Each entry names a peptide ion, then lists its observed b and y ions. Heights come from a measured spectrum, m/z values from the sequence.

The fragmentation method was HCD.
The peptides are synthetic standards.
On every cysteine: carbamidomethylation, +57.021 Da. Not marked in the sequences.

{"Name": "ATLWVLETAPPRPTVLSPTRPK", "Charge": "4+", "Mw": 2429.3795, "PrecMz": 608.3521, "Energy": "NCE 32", "mz": [173.09,299.69,343.20,399.75,472.26,482.62,501.31,571.32,598.37,626.38,674.91,684.41,685.40,723.43,758.95,798.48,809.48,813.45,874.00,930.54,980.07,1095.65], "h": [0.10,0.14,0.08,0.02,0.09,0.10,0.02,0.07,0.27,0.02,0.10,0.01,0.18,1.00,0.30,0.04,0.56,0.01,0.48,0.48,0.11,0.01], "assignment": ["b2","y5++","y6++","y7++","b4","y13+++","y4","b5","y5","y11++","y12++","b6","y6","y13++","y14++","y7","y15++","b7","y16++","y17++","y18++","y10"]}

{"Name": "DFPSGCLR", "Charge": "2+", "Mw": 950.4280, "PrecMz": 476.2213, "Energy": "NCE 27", "mz": [175.12,263.10,345.17,505.26,592.29,689.34], "h": [0.01,0.05,1.00,0.08,0.21,0.45], "assignment": ["y1","b2","y6++","y4","y5","y6"]}

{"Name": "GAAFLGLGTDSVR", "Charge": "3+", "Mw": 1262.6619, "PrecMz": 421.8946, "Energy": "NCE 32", "mz": [129.07,175.12,200.10,274.19,347.17,361.22,476.25,577.29,634.32,747.40,788.43,804.42,917.51], "h": [1.00,0.31,0.42,0.06,0.08,0.67,0.14,0.06,0.31,0.06,0.08,0.28,0.06], "assignment": ["b2","y1","b3","y2","b4","y3","y4","y5","y6","y7","b9","y8","y9"]}

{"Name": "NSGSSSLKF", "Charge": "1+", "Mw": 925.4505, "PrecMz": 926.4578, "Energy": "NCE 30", "mz": [202.08,294.18,346.14,407.27,433.17,494.30,520.20,581.33,633.28,725.38,761.38,812.41], "h": [0.46,1.00,0.51,0.41,0.23,0.45,0.42,0.42,0.31,0.34,0.37,0.39], "assignment": ["b2","y2","b4","y3","b5","y4","b6","y5","b7","y7","b8","y8"]}

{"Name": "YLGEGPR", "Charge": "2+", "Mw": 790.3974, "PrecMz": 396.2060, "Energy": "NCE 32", "mz": [175.12,272.17,277.15,329.19,458.24,515.26,628.34], "h": [0.03,0.02,0.04,0.24,0.04,1.00,0.30], "assignment": ["y1","y2","b2","y3","y4","y5","y6"]}